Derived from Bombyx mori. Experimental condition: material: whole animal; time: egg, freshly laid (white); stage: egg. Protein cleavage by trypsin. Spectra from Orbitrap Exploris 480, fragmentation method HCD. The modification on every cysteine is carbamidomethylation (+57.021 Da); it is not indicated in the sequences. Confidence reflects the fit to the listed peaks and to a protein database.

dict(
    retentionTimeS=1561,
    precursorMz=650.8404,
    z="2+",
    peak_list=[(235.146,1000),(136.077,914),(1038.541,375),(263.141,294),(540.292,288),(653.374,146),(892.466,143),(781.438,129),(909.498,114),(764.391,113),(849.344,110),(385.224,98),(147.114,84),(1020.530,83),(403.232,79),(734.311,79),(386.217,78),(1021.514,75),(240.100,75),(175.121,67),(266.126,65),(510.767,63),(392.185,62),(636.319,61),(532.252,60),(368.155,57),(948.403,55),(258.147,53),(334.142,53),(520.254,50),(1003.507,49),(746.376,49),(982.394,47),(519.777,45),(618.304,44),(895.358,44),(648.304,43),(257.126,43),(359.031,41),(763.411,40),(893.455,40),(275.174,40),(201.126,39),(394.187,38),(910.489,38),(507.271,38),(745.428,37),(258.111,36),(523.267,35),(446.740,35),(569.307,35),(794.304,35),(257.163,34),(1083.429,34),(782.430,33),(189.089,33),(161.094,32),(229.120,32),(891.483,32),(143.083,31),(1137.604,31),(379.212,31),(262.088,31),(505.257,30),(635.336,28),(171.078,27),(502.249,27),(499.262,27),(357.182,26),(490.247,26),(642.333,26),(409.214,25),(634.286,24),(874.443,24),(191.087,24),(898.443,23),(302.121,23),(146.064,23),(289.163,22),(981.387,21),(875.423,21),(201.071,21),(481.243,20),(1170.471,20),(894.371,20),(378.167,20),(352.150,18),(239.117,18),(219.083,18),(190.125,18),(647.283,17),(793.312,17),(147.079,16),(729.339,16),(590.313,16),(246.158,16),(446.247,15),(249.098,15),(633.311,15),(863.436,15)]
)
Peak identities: y1 at 147.11; y2 at 275.17; y3 at 403.23; y4 at 540.29; y5 at 653.37; y6 at 781.44; y7 at 909.50; y8 at 1038.54; y8(2+) at 519.78; y9 at 1137.60; y9(2+) at 569.31; b2 at 263.14; b3 at 392.19; b5 at 648.30; b7 at 898.44; y2-H2O at 257.16; y2-NH3 at 258.15; y3-H2O at 385.22; y4-NH3 at 523.27; y7-NH3 at 892.47; y7-NH3(2+) at 446.74; y8-H2O at 1020.53; y8-NH3 at 1021.51; y8-H2O(2+) at 510.77; a2 at 235.15; parent-NH3(2+) at 642.33; internal VE-CO at 201.13; internal VE at 229.12; internal EQ-H2O at 240.10; internal QQ at 257.13; internal EQ at 258.11; internal HQ at 266.13; internal VEQ at 357.18; internal QIH at 379.21; internal HQQ at 394.19; internal QQIH at 507.27; imm. Y at 136.08
Proposed peptide: YVEQQIHQQK, probability 99%
Modified residues: none; Molecular formula: C57H89N17O18; Precursor mass error: +7.0 ppm; Termini: one end was not made by the enzyme